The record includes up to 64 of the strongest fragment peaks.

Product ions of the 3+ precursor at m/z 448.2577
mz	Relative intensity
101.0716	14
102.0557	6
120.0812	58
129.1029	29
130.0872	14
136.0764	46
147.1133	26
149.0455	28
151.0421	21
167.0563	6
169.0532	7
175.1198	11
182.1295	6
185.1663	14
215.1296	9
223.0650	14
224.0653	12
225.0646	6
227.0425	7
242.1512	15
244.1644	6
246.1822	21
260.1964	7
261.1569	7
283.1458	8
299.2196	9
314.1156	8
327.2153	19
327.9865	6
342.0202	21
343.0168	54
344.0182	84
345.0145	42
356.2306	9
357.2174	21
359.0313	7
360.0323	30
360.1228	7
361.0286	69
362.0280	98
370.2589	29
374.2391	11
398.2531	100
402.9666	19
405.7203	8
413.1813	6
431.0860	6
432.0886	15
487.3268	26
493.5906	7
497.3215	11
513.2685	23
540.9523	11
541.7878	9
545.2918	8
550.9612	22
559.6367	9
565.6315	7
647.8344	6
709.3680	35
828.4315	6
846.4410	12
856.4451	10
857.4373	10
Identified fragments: immonium Q (101.0716), immonium F (120.0812), y1-H2O+ (129.1029), y1-NH3+ (130.0872), y1+ (147.1133), GLA internal (242.1512), y4++ (244.1644), y2+ (246.1822), a3+ (299.2196), b3+ (327.2153), y3-H2O+ (356.2306), y3-NH3+ (357.2174), N(-17.03)DF internal (360.1228), a4+ (370.2589), y3+ (374.2391), b4+ (398.2531), y4+ (487.3268), b5+ (497.3215), b7+ (709.3680), y7-H2O+ (828.4315), y7+ (846.4410), b8+ (856.4451)
Candidate peptides: {"RGLAVN(-17.03)DFLQVK": 0.75, "another sequence or form": 0.25}
Observed mass: 1341.751 Da

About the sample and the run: Sample organism: Saccharomyces cerevisiae. The digesting enzyme was trypsin. Peptides were fragmented with HCD.